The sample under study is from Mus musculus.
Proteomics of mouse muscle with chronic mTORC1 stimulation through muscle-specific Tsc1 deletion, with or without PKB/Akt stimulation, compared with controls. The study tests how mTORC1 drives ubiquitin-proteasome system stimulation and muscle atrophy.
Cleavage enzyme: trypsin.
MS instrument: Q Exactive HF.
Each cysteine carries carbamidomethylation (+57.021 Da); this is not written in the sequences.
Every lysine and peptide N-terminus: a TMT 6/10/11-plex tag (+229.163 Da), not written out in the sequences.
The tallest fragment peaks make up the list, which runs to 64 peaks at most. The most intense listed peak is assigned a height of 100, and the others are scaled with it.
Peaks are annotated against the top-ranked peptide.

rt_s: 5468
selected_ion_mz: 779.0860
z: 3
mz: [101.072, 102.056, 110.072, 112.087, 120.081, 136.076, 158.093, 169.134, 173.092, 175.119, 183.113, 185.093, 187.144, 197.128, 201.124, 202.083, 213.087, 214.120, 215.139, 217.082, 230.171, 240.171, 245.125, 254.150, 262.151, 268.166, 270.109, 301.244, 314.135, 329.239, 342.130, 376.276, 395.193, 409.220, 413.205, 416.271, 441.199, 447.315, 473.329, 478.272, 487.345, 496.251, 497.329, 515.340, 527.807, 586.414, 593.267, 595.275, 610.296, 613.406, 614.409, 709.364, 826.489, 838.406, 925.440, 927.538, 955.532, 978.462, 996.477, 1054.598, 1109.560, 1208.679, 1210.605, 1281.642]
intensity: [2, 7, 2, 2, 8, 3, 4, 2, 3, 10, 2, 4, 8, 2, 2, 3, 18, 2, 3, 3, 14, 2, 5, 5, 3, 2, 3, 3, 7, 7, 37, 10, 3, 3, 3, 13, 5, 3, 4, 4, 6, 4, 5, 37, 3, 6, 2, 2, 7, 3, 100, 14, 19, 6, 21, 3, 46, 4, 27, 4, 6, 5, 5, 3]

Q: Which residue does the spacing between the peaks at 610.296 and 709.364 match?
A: gap=99.068; residue=valine (V); residue mass=99.068

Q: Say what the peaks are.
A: Imm-E at 102.056, Imm-R-NH3 at 112.087, Imm-F at 120.081, y1-NH3 at 158.093, internal VP-CO at 169.134, internal AT at 173.092, y1 at 175.119, internal PD-CO at 185.093, internal TI-CO at 187.144, internal VP at 197.128, internal NS at 202.083, internal PD at 213.087, internal VN at 214.120, internal TI at 215.139, internal SE at 217.082, whole tag at 230.171, y2-NH3 at 245.125, y2 at 262.151, a1 at 301.244, b1 at 329.239, internal PDE at 342.130, y3 at 409.220, b2 at 416.271, internal VPDE at 441.199, a3 at 487.345, y4 at 496.251, b3-H2O at 497.329, b3 at 515.340, a4 at 586.414, y5-NH3 at 593.267, y5 at 610.296, b4 at 614.409, y6 at 709.364, b6 at 826.489, y7 at 838.406, y8 at 925.440, a7 at 927.538, b7 at 955.532, y9-H2O at 978.462, y9 at 996.477, b8 at 1054.598, y10 at 1109.560, b10-H2O at 1208.679, y11 at 1210.605, y12 at 1281.642

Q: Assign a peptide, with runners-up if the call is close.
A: VSVVPDEVATIASEVNSFSR, 99%

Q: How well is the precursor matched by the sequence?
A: Theory gives m/z 779.0829; the error is then +3.9 ppm.